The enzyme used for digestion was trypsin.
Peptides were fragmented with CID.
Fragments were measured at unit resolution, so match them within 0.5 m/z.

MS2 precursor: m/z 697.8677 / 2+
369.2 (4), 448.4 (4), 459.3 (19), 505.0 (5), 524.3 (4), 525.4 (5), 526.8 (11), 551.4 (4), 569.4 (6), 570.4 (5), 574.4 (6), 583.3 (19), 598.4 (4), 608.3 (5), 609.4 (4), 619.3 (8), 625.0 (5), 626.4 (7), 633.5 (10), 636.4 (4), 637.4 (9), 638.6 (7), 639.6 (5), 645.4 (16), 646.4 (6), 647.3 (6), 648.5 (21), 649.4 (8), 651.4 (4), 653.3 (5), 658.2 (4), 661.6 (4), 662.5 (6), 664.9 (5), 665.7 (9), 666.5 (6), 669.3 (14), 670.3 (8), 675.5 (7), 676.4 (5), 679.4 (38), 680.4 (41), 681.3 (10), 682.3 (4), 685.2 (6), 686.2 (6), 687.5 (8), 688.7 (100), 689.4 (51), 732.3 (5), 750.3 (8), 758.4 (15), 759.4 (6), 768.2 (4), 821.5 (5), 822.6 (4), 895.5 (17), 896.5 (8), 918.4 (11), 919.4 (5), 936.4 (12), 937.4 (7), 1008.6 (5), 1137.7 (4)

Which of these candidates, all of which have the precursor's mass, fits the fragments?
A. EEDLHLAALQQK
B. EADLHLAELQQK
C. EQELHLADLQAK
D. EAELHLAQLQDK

(C)

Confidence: near certain
Ions assigned: 688.7 -> p-H2O 2+; 459.3 -> y4; 895.5 -> y8; 645.4 -> y6; 758.4 -> y7; 936.4 -> b8; 918.4 -> b8-H2O; 633.5 -> y11 2+; 637.4 -> b5; 896.5 -> y8 iso1; 750.3 -> b6; 619.3 -> b5-H2O; 937.4 -> b8 iso1; 646.4 -> y6 iso1; 759.4 -> y7 iso1; 574.4 -> y5; 1008.6 -> y9; 732.3 -> b6-H2O; 821.5 -> b7; 369.2 -> b3-H2O; 1137.7 -> y10